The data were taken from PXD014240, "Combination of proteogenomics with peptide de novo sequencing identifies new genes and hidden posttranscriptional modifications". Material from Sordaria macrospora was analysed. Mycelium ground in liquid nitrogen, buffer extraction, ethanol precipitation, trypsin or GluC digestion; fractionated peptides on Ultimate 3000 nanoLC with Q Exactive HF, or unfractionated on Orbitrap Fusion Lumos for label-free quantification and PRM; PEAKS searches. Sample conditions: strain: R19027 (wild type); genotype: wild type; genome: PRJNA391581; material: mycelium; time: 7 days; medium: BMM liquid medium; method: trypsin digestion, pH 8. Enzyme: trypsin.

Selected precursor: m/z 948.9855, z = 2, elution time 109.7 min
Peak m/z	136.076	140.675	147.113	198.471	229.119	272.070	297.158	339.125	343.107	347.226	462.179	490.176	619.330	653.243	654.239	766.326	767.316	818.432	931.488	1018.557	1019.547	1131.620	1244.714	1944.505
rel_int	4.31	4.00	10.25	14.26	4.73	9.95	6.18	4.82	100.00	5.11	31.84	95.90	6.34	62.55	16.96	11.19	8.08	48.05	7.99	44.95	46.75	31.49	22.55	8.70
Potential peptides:
* C(+57.02)Q(-17.03)AFYLLSIAQQGSSLK (40%)
Interpreted peaks: 147.113 [y1] | 347.226 [y3] | 619.330 [y6] | 818.432 [y8] | 1018.557 [y10] | 1131.620 [y11] | 1244.714 [y12] | 272.070 [b2] | 343.107 [b3] | 490.176 [b4] | 653.243 [b5] | 766.326 [b6] | 462.179 [a4] | 136.076 [imm Y]